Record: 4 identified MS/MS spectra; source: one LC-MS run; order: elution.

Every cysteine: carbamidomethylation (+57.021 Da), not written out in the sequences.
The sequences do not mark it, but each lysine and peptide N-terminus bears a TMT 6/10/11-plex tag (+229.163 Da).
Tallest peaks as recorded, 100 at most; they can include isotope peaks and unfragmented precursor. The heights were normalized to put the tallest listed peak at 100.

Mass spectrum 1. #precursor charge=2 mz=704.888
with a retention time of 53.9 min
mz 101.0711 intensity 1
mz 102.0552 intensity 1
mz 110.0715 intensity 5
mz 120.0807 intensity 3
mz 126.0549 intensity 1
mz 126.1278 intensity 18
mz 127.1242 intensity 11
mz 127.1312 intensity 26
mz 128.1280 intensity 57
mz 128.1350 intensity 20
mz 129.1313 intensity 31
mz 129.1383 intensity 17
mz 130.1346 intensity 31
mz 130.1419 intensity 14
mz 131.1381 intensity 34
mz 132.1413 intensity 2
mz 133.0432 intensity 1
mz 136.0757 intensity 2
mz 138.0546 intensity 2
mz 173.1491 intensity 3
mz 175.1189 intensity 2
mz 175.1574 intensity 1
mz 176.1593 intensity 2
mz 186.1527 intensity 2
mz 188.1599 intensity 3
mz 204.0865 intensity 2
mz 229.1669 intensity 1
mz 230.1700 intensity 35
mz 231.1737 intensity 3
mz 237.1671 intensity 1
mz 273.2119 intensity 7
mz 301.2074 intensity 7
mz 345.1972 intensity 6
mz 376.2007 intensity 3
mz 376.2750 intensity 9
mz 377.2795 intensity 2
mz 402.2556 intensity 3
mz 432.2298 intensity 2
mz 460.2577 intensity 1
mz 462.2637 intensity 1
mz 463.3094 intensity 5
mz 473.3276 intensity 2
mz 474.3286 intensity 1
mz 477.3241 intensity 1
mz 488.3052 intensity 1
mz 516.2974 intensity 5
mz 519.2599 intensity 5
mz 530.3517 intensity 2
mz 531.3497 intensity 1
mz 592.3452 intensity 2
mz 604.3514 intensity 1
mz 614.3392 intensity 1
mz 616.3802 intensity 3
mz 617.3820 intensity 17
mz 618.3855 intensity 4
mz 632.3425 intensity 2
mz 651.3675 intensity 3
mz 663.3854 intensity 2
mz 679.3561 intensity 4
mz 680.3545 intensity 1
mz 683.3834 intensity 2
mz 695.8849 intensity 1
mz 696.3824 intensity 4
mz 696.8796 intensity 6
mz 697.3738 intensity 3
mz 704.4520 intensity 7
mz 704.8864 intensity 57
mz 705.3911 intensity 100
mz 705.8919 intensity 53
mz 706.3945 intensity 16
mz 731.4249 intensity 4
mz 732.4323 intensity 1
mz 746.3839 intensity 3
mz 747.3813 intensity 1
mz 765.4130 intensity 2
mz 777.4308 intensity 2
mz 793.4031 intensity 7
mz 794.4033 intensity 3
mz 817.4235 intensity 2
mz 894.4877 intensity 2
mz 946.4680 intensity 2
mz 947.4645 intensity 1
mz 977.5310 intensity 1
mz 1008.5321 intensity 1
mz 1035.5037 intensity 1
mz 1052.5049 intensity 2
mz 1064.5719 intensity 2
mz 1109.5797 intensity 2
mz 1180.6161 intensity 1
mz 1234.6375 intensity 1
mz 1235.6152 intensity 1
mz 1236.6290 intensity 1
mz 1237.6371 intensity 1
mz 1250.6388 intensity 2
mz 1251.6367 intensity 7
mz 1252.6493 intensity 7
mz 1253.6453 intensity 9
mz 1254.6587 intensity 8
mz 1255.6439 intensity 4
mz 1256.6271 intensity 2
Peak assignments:
376.2750	y1
463.3094	y2
592.3452	y3
663.3854	y4
777.4308	y5
977.5310	y7
1064.5719	y8
345.1972	b1
432.2298	b2
519.2599	b3
632.3425	b4
746.3839	b5
817.4235	b6
946.4680	b7
614.3392	b4-H2O
604.3514	a4
695.8849	precursor-H2O²⁺
696.3824	precursor-NH3²⁺
704.8864	precursor²⁺
102.0552	Imm-E
230.1700	whole tag
126.1278	reporter ion
127.1242	reporter ion
127.1312	reporter ion
128.1280	reporter ion
128.1350	reporter ion
129.1313	reporter ion
129.1383	reporter ion
130.1346	reporter ion
130.1419	reporter ion
131.1381	reporter ion
132.1413	reporter ion+i
231.1737	whole tag+i
377.2795	y1+i
696.8796	precursor-NH3²⁺+i
747.3813	b5+i
947.4645	b7+i
Best candidate: DSSINAESK
Match confidence: 99%
Neutral mass: 1407.761 Da
Probable co-eluting peptide: ATNYNPGSK (2+, m/z 705.39): b2 402.2556, b3 516.2974, y4 617.3820, b4 679.3561, y5 731.4249, b5 793.4031, y6 894.4877, y7 1008.5321, y8 1109.5797

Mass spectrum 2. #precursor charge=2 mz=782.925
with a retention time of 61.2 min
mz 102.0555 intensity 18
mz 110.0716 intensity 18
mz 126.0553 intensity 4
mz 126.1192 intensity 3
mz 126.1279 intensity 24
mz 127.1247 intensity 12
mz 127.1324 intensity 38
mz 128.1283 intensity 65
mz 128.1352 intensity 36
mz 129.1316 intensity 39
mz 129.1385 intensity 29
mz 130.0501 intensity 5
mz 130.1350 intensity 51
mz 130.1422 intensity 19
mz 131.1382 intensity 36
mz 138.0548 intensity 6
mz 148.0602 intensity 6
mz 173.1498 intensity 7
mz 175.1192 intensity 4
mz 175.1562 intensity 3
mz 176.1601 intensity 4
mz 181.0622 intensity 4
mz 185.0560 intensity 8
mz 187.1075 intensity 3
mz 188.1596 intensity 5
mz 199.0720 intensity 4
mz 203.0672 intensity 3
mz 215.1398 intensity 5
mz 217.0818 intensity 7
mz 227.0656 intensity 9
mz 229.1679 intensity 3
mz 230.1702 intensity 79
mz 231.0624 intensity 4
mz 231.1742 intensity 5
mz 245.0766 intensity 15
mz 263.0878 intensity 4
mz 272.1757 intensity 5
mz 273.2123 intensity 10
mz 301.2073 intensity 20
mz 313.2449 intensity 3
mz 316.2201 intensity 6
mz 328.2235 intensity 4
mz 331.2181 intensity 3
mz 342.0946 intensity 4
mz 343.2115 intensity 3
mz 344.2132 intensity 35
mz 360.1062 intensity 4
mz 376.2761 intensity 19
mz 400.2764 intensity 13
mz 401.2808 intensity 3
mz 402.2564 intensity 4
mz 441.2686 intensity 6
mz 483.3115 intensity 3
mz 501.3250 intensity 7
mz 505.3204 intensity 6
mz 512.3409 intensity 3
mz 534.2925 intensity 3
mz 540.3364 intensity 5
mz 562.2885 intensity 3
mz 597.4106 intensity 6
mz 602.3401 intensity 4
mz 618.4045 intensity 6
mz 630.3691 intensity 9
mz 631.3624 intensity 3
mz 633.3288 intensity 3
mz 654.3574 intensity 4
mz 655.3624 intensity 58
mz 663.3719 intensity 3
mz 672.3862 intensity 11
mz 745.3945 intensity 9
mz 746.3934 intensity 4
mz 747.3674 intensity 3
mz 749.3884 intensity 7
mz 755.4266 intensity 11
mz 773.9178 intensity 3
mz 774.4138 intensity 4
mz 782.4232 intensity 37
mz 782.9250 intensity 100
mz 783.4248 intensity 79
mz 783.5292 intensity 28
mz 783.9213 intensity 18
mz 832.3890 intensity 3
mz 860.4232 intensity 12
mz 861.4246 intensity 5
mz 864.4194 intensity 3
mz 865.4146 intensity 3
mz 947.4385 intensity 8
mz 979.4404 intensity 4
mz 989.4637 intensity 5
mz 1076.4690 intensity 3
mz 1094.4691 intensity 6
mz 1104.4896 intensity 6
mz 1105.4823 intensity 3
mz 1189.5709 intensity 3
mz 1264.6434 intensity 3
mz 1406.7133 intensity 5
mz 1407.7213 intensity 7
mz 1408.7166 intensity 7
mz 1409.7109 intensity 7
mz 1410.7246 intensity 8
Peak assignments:
376.2761	y1
505.3204	y2
618.4045	y3
1264.6434	y9
301.2073	b1
402.2564	b2
562.2885	b3
633.3288	b4
747.3674	b5
947.4385	b7
1189.5709	b9
273.2123	a1
534.2925	a3
773.9178	precursor-H2O²⁺
774.4138	precursor-NH3²⁺
782.9250	precursor²⁺
102.0555	Imm-E
230.1702	whole tag
126.1192	reporter ion
126.1279	reporter ion
127.1247	reporter ion
127.1324	reporter ion
128.1283	reporter ion
128.1352	reporter ion
129.1316	reporter ion
129.1385	reporter ion
130.1350	reporter ion
130.1422	reporter ion
131.1382	reporter ion
231.1742	whole tag+i
783.4248	precursor²⁺+i
783.9213	precursor²⁺+2i
Best candidate: ATCANAELEK
Match confidence: 90%
Neutral mass: 1563.835 Da

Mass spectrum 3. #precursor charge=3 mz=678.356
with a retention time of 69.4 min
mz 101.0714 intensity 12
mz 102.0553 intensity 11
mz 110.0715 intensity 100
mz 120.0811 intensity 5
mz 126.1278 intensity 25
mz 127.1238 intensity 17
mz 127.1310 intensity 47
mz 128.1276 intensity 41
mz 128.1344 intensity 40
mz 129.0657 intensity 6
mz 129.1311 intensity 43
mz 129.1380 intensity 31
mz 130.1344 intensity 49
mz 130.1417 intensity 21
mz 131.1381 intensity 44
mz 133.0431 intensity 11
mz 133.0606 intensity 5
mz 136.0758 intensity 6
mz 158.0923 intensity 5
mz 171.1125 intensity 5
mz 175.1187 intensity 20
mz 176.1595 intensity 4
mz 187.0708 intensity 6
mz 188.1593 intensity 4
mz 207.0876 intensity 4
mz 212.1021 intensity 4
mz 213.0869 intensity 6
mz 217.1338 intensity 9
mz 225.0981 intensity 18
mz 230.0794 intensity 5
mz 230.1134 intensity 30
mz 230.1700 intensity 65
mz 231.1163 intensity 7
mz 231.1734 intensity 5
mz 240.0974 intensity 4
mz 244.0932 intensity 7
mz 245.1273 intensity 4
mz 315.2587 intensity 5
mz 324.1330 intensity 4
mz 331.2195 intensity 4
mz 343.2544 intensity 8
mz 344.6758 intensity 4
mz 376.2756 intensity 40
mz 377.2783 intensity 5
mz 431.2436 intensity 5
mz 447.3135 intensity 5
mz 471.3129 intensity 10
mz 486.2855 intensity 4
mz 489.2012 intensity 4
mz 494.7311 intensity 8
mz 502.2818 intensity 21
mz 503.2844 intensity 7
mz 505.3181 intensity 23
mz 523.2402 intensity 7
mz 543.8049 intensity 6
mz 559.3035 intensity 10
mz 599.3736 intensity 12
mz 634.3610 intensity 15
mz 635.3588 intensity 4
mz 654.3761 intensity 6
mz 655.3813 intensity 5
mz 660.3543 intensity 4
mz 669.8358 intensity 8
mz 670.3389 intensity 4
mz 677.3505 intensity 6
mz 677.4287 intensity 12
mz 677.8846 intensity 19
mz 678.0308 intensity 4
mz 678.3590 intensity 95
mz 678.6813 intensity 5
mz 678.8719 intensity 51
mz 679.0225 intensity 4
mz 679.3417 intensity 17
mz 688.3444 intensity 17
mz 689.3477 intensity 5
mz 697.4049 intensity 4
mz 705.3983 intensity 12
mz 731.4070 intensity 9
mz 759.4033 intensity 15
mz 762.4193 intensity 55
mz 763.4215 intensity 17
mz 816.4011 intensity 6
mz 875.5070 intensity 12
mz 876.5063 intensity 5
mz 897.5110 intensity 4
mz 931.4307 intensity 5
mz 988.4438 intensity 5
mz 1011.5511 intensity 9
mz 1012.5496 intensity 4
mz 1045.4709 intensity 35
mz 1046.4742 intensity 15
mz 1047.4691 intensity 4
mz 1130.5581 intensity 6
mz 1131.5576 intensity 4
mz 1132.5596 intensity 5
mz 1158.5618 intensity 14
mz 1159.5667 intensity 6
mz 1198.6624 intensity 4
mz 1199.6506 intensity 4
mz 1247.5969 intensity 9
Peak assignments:
376.2756	y1
505.3181	y2
634.3610	y3
705.3983	y4
762.4193	y5
875.5070	y6
431.2436	b3
502.2818	b4
559.3035	b5
688.3444	b6
816.4011	b7
931.4307	b8
988.4438	b9
1045.4709	b10
1158.5618	b11
486.2855	y7-NH3²⁺
1199.6506	y10-H2O
660.3543	a6
1130.5581	a11
678.3590	precursor³⁺
230.0794	int(DGG)
101.0714	Imm-Q
102.0553	Imm-E
230.1700	whole tag
126.1278	reporter ion
127.1238	reporter ion
127.1310	reporter ion
128.1276	reporter ion
128.1344	reporter ion
129.1311	reporter ion
129.1380	reporter ion
130.1344	reporter ion
130.1417	reporter ion
131.1381	reporter ion
231.1734	whole tag+i
377.2783	y1+i
503.2844	b4+i
635.3588	y3+i
689.3477	b6+i
763.4215	y5+i
876.5063	y6+i
1046.4742	b10+i
1047.4691	b10+2i
1131.5576	a11+i
1159.5667	b11+i
Best candidate: GSGAGEQDGGLIGAEEK
Match confidence: 99%
Neutral mass: 2032.046 Da

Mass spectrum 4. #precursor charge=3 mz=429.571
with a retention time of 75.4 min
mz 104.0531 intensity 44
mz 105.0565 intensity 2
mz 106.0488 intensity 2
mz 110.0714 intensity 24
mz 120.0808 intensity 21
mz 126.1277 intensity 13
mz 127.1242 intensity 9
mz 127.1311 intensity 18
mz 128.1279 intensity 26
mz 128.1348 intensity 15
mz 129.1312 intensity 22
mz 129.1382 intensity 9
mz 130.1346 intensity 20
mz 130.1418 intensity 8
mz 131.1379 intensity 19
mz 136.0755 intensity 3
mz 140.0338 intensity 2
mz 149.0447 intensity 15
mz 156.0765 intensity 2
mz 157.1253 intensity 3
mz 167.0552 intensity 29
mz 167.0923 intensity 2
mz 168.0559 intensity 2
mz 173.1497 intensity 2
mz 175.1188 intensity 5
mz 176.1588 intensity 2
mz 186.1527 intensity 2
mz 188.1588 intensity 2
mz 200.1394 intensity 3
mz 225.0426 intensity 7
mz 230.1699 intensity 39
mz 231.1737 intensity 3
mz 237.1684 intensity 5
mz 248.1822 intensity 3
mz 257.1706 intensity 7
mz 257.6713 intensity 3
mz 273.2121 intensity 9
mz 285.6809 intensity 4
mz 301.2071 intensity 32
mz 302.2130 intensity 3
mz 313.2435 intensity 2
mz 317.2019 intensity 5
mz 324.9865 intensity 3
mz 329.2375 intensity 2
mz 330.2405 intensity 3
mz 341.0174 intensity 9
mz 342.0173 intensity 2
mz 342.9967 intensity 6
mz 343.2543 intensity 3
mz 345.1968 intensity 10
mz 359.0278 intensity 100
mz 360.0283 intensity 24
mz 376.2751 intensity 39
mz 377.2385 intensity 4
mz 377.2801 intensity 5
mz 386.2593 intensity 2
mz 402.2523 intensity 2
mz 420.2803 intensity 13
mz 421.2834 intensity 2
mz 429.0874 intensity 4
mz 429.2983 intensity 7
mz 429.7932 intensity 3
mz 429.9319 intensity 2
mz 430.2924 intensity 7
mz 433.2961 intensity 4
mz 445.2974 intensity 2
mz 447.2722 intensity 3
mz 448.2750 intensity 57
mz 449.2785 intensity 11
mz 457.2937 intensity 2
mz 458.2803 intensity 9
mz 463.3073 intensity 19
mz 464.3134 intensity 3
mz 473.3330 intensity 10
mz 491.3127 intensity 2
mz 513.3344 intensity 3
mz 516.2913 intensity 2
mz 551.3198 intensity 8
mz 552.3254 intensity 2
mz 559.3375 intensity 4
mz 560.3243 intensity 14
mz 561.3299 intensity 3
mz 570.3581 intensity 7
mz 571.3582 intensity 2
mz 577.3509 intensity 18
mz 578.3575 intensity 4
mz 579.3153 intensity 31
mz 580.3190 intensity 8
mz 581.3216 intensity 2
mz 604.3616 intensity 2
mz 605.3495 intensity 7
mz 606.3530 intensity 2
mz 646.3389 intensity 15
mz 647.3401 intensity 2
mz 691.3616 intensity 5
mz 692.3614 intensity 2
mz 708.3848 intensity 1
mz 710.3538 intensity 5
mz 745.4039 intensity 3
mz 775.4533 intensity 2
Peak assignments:
376.2751	y1
463.3073	y2
577.3509	y3
708.3848	y4
301.2071	b1
448.2750	b2
579.3153	b3
710.3538	b4
445.2974	y2-H2O
559.3375	y3-H2O
560.3243	y3-NH3
691.3616	y4-NH3
273.2121	a1
420.2803	a2
551.3198	a3
104.0531	Imm-M
120.0808	Imm-F
230.1699	whole tag
126.1277	reporter ion
127.1242	reporter ion
127.1311	reporter ion
128.1279	reporter ion
128.1348	reporter ion
129.1312	reporter ion
129.1382	reporter ion
130.1346	reporter ion
130.1418	reporter ion
131.1379	reporter ion
105.0565	Imm-M+i
231.1737	whole tag+i
302.2130	b1+i
377.2801	y1+i
421.2834	a2+i
449.2785	b2+i
464.3134	y2+i
552.3254	a3+i
561.3299	y3-NH3+i
578.3575	y3+i
580.3190	b3+i
581.3216	b3+2i
692.3614	y4-NH3+i
Best candidate: AFMMNSK
Match confidence: 99%
Neutral mass: 1285.691 Da

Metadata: organism=Canis lupus familiaris. Cerebrospinal fluid proteomes of healthy dogs, dogs with idiopathic epilepsy with or without antiepileptic medication, and dogs with seizures due to structural brain abnormalities were compared. Individual samples were TMT-labelled and multiplexed with a pooled internal standard. The sample: material: cerebrospinal fluid. Enzyme: trypsin. Acquisition instrument: Q Exactive Plus.